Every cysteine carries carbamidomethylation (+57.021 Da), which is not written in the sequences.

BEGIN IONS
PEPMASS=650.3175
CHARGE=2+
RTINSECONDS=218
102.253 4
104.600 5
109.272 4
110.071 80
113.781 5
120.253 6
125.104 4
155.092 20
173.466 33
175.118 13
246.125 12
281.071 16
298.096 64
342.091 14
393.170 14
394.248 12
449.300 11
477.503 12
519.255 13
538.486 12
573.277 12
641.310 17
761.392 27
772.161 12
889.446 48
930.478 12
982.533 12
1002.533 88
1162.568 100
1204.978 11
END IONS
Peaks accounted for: y8 = 1162.57; y7 = 1002.53; H immonium = 110.07; b2 = 298.10; y6 = 889.45; y5 = 761.39; p-H2O++ = 641.31; b3-H2O = 393.17; y4 = 519.26; y1 = 175.12; y8-NH3++ = 573.28
ID: HCIQK(+114.04)SQER
Chance of being right: 99%
Chemical formula: C51H86N20O18S
Precursor error: +4.2 ppm
Explained intensity: 69%
Cleavages seen: 6 of 8
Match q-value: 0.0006
Species: Mus musculus
Observed mass: 1298.620 Da
Order not fixed by the main ion series: S6-E8

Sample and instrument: The sample was obtained from Mus musculus. Conditions of this sample: material: liver tissue; health: hepatocellular carcinoma. enzyme=trypsin. Setup: Orbitrap Fusion, HCD.